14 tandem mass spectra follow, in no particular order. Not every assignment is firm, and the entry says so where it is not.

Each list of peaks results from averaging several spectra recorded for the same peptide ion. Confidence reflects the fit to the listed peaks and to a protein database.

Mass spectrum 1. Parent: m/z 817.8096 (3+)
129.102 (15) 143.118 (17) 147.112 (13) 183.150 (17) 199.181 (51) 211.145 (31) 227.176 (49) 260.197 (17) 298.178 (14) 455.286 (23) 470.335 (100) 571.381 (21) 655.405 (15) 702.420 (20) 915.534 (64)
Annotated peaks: y1 +K (147.11), y2 +I (260.20), y4 +PL (470.34), y5 +T (571.38), y6 +M (702.42), y9 +GGV (915.53), b2 +LL (227.18), b4 +LD (455.29), b6 +VT (655.41), y1-H2O (129.10), a2 (199.18), PL-CO internal (183.15), PL internal (211.15), VTP internal (298.18)
Best candidate: LLLDVTPLSLGIETAGGVMTPLIK - 90%

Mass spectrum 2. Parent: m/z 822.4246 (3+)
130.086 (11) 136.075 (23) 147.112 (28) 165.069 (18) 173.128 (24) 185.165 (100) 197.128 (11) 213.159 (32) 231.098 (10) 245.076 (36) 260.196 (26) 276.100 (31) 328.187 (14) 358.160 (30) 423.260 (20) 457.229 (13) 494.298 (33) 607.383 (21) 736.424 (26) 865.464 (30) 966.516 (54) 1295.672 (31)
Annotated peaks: y1 +K (147.11), y2 +L (260.20), y3 +Y (423.26), y4 +A (494.30), y5 +L (607.38), y6 +E (736.42), y7 +E (865.46), y1-NH3 (130.09), DLE internal (358.16), immonium Y (136.08)
Best candidate: LARTDLEM(ox)QIEGLNEELAYLK - 90%

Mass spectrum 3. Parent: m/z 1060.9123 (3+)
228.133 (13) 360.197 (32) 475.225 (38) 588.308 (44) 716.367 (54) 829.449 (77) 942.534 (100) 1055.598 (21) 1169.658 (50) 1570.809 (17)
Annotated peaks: y3 +NAR (360.20), y4 +D (475.23), y5 +I (588.31), y6 +Q (716.37), y7 +L (829.45), y8 +L (942.53), y14 (1570.81), b10 (1169.66), LN internal (228.13)
Best candidate: KTIDDLKNQILNLTTDNANILLQIDNAR - 90%

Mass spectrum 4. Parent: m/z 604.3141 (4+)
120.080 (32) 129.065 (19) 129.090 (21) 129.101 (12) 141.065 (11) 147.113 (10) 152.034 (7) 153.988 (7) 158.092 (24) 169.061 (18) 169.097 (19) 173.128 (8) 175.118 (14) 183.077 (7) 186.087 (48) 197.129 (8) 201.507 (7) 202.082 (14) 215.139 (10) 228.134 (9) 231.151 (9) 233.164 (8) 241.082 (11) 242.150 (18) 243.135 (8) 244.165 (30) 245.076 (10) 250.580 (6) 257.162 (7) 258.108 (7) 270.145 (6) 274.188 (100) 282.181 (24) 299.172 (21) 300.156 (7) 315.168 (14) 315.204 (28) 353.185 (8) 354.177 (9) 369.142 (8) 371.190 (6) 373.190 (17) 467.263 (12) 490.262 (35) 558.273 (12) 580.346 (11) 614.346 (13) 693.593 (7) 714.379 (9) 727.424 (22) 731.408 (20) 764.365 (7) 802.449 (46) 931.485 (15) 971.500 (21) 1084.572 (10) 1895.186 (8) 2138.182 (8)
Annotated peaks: y1 +R (175.12), y2 +V (274.19), y4 +TD (490.26), y6 +QI (731.41), y7 +A (802.45), y8 +E (931.49), b2 +GQ (186.09), b3 +L (299.17), b5 +QM (558.27), y2-NH3 (257.16), y6-NH3 (714.38), b2-NH3 (169.06), a2 (158.09), IT-H2O internal (197.13), SN internal (202.08), IT internal (215.14), NL internal (228.13), QL internal (242.15), LE internal (243.14), QE internal (258.11), ISN internal (315.17), IQE-H2O internal (353.19), IQE internal (371.19), LQM internal (373.19)
Best candidate: GQLQMIQEQISNLEAQITDVR - 90%

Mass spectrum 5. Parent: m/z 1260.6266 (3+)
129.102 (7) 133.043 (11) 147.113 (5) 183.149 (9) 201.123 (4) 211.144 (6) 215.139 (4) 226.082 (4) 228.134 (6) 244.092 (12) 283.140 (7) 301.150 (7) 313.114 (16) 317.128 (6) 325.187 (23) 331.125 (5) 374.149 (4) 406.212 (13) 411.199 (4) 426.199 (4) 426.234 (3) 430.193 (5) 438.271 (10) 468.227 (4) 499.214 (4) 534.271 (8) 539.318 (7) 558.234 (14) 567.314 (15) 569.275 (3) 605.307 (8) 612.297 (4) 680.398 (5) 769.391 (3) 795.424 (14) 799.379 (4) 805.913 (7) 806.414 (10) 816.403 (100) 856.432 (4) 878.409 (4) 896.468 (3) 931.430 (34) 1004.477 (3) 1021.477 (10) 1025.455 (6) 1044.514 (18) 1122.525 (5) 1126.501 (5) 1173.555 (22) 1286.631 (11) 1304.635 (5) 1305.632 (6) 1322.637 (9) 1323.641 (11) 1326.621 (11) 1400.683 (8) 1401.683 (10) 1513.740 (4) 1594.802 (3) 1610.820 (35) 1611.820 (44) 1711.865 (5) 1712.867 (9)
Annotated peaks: y1 +K (147.11), y3 +C(cam)V (406.21), y4 +Q (534.27), y5 +A (605.31), y7 +PN (816.40), y8 +D (931.43), y9 +I (1044.51), y10 +E (1173.56), y11 +L (1286.63), y12 +N (1400.68), y14 +PL (1610.82), y14²⁺ (805.91), y15 +T (1711.87), y15²⁺ (856.43), y29²⁺ (1611.82), b3 +GVC(cam) (317.13), b4 +G (374.15), b6 +PS (558.23), b10 (1025.46), b11 +T (1126.50), b13 +TV (1326.62), y7-NH3 (799.38), a2 (129.10), PL-CO internal (183.15), TV internal (201.12), PL internal (211.14), IT internal (215.14), NE-H2O internal (226.08), LN internal (228.13), NE internal (244.09), PNA internal (283.14), SVN internal (301.15), NES-H2O internal (313.11), PLN internal (325.19), NES internal (331.13), PNAQ internal (411.20), TPLN internal (426.23), SVNE internal (430.19), PLNL internal (438.27), PPC(cam)I internal (468.23), PLNLE internal (567.31), PPC(cam)IT internal (569.28), PLNLEI internal (680.40), immonium C(cam) (133.04), y14²⁺ isotope (806.41), y12 isotope (1401.68), y15 isotope (1712.87)
Best candidate: GVC(cam)GPSPPC(cam)ITTVSVNESLLTPLNLEIDPNAQC(cam)VK - 99%

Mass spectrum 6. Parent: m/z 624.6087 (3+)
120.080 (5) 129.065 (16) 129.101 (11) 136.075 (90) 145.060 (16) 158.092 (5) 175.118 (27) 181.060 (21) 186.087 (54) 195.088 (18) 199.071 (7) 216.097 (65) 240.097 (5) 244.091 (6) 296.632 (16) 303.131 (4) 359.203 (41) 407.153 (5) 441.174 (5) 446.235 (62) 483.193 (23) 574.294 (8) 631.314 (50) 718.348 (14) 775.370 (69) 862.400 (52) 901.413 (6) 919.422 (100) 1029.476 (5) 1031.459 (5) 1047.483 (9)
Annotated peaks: y1 +R (175.12), y3 +PS (359.20), y4 +S (446.24), y5 +Q (574.29), y6 +G (631.31), y7 +S (718.35), y8 +G (775.37), y9 +S (862.40), y10 +G (919.42), y11 +Q (1047.48), b2 +SQ (216.10), b3 +S (303.13), y1-NH3 (158.09), y10-H2O (901.41), y11-H2O (1029.48), b2-NH3 (199.07), GS internal (145.06), GQ internal (186.09), immonium Y (136.08)
Best candidate: SQSSSYGQQGSGSGQSPSR - 99%

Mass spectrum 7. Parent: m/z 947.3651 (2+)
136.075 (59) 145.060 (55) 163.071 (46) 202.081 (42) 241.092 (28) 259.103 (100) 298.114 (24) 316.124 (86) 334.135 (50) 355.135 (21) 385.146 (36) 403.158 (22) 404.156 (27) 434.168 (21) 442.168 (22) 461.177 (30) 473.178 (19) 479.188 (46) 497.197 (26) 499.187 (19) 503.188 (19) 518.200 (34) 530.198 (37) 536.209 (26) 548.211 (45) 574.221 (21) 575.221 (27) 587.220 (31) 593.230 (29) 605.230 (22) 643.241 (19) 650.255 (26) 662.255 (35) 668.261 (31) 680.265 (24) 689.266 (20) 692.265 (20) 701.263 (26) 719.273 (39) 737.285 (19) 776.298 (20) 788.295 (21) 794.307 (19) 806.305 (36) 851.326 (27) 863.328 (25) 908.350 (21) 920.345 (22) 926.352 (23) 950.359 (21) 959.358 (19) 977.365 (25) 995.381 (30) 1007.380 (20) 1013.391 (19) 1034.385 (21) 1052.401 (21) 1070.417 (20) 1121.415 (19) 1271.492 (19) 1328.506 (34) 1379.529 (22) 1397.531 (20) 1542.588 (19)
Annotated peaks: y2 +SG (163.07), y5 +GGG (334.14), y6 +Y (497.20), y9 +GGG (668.26), y13 (926.35), y14 +S (1013.39), y15 +G (1070.42), y18 +GGS (1271.49), y19 +G (1328.51), b3 +GGS (202.08), b4 +G (259.10), b5 +G (316.12), b6 +S (403.16), b9 +YGG (680.27), b10 +G (737.29), b20 (1397.53), y2-H2O (145.06), y6-H2O (479.19), y7-H2O (536.21), y8-H2O (593.23), y9-H2O (650.26), y11-H2O (794.31), y12-H2O (851.33), y13-H2O (908.35), y14-H2O (995.38), y15-H2O (1052.40), b4-H2O (241.09), b5-H2O (298.11), b6-H2O (385.15), b7-H2O (548.21), b8-H2O (605.23), b9-H2O (662.26), b10-H2O (719.27), b11-H2O (806.31), b12-H2O (863.33), b13-H2O (950.36), b14-H2O (1007.38), b16-H2O (1121.42), b20-H2O (1379.53), b21-H2O (1542.59), immonium Y (136.08)
Best candidate: GGSGGSYGGGSGSGGGSGGGYGGGSG - 99%

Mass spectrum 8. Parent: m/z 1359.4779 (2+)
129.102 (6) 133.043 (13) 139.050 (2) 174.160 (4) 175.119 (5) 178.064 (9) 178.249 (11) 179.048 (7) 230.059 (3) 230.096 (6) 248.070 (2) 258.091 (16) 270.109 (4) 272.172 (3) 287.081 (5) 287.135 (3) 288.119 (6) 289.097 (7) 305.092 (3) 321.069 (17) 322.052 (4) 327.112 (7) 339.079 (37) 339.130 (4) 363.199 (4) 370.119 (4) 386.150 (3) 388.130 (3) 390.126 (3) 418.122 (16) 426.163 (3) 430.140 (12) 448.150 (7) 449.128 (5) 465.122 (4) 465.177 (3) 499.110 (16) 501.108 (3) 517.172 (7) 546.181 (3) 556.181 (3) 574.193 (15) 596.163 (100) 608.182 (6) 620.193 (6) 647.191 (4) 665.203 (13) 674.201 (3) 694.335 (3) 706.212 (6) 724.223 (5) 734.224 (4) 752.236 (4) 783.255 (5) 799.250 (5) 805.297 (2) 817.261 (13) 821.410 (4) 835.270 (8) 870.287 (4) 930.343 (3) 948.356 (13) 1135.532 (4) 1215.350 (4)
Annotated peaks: y1 +C(cam) (179.05), y2 +C(cam) (339.08), y3 +C(cam) (499.11), y4 +P (596.16), y5 +Q (724.22), y10 (1215.35), b3 +(ac)-TGS (288.12), b4 +C(cam) (448.15), b5 +C(cam) (608.18), b6 +G (665.20), b7 +S (752.24), y2-H2O (321.07), b3-H2O (270.11), b4-H2O (430.14), b6-H2O (647.19), b7-H2O (734.22), b8-H2O (835.27), b9-H2O (948.36), SC(cam)-H2O internal (230.06), PC(cam)-CO internal (230.10), SC(cam) internal (248.07), PC(cam) internal (258.09), GSC(cam)-H2O internal (287.08), C(cam)Q internal (289.10), GSC(cam) internal (305.09), C(cam)QP internal (386.15), PC(cam)C(cam) internal (418.12), C(cam)C(cam)Q internal (449.13), GSC(cam)C(cam) internal (465.12), C(cam)C(cam)QP internal (546.18), immonium C(cam) (133.04)
Best candidate: (ac)-TGSC(cam)C(cam)GSTLSSLSYGGGC(cam)C(cam)QPC(cam)C(cam)C(cam) - 90%

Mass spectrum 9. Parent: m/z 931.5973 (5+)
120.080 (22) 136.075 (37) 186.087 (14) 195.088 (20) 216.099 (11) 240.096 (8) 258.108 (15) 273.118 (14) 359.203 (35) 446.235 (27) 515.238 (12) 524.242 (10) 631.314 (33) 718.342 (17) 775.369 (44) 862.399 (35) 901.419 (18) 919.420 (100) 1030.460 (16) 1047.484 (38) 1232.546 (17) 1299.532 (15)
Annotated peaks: y3 +PSR (359.20), y4 +S (446.24), y6 +GQ (631.31), y7 +S (718.34), y8 +G (775.37), y9 +S (862.40), y10 +G (919.42), y11 +Q (1047.48), y11²⁺ (524.24), y13 +GQ (1232.55), y10-H2O (901.42), y11-NH3 (1030.46), y11-H2O²⁺ (515.24), b3-H2O (258.11), GQ internal (186.09), HG internal (195.09), QS internal (216.10), SGQ internal (273.12), immonium Y (136.08)
Best candidate: STSGQSSSC(cam)GQHGATSGQSSSHGQHGSGSSQSSRYGQQGSGSGQSPSR - 60%

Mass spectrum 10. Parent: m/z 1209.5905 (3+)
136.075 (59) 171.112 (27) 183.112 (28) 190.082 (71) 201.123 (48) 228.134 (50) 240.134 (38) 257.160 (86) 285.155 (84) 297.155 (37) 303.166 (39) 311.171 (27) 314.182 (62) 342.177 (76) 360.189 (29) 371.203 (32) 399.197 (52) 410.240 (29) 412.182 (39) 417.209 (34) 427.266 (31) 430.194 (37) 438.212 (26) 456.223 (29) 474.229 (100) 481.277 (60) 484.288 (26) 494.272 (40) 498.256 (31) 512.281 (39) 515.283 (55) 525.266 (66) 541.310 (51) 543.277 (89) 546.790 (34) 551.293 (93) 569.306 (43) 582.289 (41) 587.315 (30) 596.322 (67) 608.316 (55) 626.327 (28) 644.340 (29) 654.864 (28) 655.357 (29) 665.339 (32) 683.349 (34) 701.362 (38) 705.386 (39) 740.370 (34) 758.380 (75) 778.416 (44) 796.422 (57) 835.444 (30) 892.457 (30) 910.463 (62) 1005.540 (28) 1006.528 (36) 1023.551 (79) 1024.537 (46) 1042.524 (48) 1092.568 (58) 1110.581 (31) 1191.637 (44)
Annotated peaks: y3 +GGG (190.08), y4 +L (303.17), y5 +G (360.19), y6 +G (417.21), y7 +G (474.23), y8 +L (587.32), y9 +G (644.34), y10 +G (701.36), y11 +G (758.38), y15 (1042.52), b2 +LS (201.12), b6 (543.28), b9 +GPV (796.42), b10 +N (910.46), b11 +I (1023.55), b12 +S (1110.58), y4-H2O (285.16), b2-H2O (183.11), b3-H2O (240.13), b6-H2O (525.27), b7-H2O (582.29), b9-H2O (778.42), b10-H2O (892.46), b11-H2O (1005.54), b11-NH3 (1006.53), b12-H2O (1092.57), b13-H2O (1191.64), a6 (515.28), GL internal (171.11), NI internal (228.13), PVN internal (311.17), immonium Y (136.08), b11 isotope (1024.54)
Best candidate: LSGEGVGPVNISVVTSSVSSGYGSGSGYGGGLGGGLGGGLGGG - 90%

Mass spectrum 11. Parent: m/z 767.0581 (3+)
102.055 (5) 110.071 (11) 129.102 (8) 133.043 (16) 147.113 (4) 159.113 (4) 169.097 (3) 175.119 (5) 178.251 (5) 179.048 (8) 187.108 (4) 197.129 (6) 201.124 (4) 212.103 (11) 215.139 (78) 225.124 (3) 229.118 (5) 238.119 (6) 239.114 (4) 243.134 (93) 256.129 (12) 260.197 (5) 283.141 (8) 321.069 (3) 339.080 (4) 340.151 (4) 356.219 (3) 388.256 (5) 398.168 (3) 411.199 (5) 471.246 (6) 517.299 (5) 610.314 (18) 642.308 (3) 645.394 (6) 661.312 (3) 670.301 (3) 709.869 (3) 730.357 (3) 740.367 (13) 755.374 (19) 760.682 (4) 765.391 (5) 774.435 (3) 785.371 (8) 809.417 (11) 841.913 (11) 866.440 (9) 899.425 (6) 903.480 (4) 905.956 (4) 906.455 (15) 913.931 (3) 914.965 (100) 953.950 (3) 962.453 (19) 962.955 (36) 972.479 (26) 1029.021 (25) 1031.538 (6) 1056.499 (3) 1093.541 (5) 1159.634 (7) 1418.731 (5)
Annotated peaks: y1 +K (147.11), y2 +I (260.20), y3 +Q (388.26), y4 +E (517.30), y5 +K (645.39), y6 +E (774.44), y7 +E (903.48), y8 +Q (1031.54), y9 +K (1159.63), y11 +C(cam)V (1418.73), y11²⁺ (709.87), y13²⁺ +AQ (809.42), y14²⁺ +N (866.44), y15²⁺ +P (914.97), y16²⁺ +D (972.48), y17²⁺ +I (1029.02), y18²⁺ +E (1093.54), b2 +LE (243.13), b3 +I (356.22), b4 +D (471.25), y1-H2O (129.10), y12-NH3²⁺ (765.39), y15-H2O²⁺ (905.96), y15-NH3²⁺ (906.46), b2-H2O (225.12), a2 (215.14), ID-CO internal (201.12), PN internal (212.10), ID internal (229.12), PNA internal (283.14), DPNA internal (398.17), PNAQ internal (411.20), PNAQC(cam)V internal (670.30), immonium E (102.06), immonium C(cam) (133.04)
Best candidate: LEIDPNAQC(cam)VKQEEKEQIK - 99%

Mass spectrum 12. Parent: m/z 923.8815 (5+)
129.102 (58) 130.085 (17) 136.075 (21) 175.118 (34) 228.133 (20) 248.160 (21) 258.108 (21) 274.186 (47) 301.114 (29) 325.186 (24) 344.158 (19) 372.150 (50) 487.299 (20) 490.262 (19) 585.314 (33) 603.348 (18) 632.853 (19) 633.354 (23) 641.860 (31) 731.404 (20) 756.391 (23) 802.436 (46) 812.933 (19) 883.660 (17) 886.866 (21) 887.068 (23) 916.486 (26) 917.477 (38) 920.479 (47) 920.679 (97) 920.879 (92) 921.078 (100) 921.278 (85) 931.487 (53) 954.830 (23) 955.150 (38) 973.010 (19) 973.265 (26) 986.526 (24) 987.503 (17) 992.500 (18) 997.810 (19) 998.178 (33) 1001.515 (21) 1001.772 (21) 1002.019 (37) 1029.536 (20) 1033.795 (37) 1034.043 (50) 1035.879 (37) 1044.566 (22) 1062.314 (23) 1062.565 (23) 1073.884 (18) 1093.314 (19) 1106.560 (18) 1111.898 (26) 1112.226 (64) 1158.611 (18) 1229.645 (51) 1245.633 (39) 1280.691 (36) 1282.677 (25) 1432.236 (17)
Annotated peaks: y2 +TK (248.16), y23³⁺ (916.49), y24³⁺ +D (954.83), y27³⁺ +DLE (1073.88), y28³⁺ +N (1111.90), b3 +GEN (301.11), b4 +A (372.15), b11²⁺ (585.31), b12²⁺ +L (641.86), b14²⁺ +ND (756.39), b15²⁺ +L (812.93), y1-H2O (129.10), y1-NH3 (130.09), b12-H2O²⁺ (632.85), b12-NH3²⁺ (633.35), b23-H2O²⁺ (1245.63), a4 (344.16), p-NH3⁵⁺ (920.48), immonium Y (136.08), p-NH3⁵⁺ isotope (920.68), p-NH3⁵⁺ 2nd isotope (920.88), p-NH3⁵⁺ 3rd isotope (921.08), y24³⁺ isotope (955.15), y28³⁺ isotope (1112.23)
Best candidate: GENALKDAKNKLNDLEDALQQAKEDLARLLRDYQELMNTK - 90%

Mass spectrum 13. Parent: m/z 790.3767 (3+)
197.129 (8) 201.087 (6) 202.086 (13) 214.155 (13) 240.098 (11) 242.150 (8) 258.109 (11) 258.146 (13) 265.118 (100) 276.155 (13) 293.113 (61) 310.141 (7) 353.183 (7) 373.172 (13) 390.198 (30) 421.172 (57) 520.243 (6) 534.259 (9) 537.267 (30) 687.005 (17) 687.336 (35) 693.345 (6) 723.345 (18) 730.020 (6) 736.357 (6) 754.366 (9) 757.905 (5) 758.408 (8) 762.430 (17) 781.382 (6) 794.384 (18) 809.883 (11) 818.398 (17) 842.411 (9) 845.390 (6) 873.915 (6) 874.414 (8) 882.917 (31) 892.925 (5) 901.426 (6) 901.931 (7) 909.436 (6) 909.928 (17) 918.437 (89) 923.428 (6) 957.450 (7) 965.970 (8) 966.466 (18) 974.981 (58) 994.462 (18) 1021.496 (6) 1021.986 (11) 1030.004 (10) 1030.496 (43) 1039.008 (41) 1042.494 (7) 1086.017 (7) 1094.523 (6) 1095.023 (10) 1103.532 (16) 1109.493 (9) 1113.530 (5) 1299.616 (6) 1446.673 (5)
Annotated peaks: y2 +EK (276.16), y3 +N (390.20), y4 +F (537.27), y5 +W (723.35), y6 +A (794.38), y7 +E (923.43), y8 +A (994.46), y9 +D (1109.49), y12²⁺ +NRK (754.37), y13²⁺ +Q (818.40), y14²⁺ +E (882.92), y15²⁺ +A (918.44), y16²⁺ +L (974.98), y17²⁺ +Q (1039.01), y18²⁺ +E (1103.53), b2 +YE (293.11), b3 +Q (421.17), b4 +L (534.26), y2-H2O (258.15), y3-NH3 (373.17), y4-NH3 (520.24), y13-NH3²⁺ (809.88), y14-H2O²⁺ (873.92), y14-NH3²⁺ (874.41), y15-H2O²⁺ (909.44), y15-NH3²⁺ (909.93), y16-H2O²⁺ (965.97), y16-NH3²⁺ (966.47), y17-H2O²⁺ (1030.00), y17-NH3²⁺ (1030.50), y18-H2O²⁺ (1094.52), y18-NH3²⁺ (1095.02), a2 (265.12), AE internal (201.09), QL-CO internal (214.16), EQ-H2O internal (240.10), QL internal (242.15), EQ internal (258.11)
Best candidate: YEQLAEQNRKDAEAWFNEK - 99%

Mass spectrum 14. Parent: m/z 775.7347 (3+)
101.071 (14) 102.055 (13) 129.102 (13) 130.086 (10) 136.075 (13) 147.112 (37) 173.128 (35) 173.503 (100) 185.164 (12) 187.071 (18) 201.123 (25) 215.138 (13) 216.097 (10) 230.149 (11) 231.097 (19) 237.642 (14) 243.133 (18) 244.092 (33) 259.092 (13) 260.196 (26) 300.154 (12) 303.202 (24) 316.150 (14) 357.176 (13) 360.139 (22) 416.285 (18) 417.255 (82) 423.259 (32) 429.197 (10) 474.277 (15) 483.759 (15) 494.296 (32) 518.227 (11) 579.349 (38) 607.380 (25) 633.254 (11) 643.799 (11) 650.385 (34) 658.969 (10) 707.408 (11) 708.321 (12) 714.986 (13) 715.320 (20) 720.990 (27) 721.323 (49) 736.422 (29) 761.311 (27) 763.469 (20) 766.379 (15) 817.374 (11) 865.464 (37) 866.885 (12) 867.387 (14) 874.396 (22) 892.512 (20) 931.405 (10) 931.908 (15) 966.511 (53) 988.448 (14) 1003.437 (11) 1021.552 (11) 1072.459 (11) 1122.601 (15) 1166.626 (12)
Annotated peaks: y1 +K (147.11), y2 +L (260.20), y3 +Y (423.26), y4 +A (494.30), y5 +L (607.38), y6 +E (736.42), y7 +E (865.46), y8 +T (966.51), y8²⁺ (483.76), y10 +SL (1166.63), b2 +TK (230.15), y1-H2O (129.10), y1-NH3 (130.09), ADL internal (300.15), TEE internal (360.14), ADLE internal (429.20), immonium Q (101.07), immonium E (102.06), immonium Y (136.08)
Best candidate: TKADLEMQIESLTEELAYLK - 99%

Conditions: The sample analysed here came from Homo sapiens. Fragmentation technique: HCD.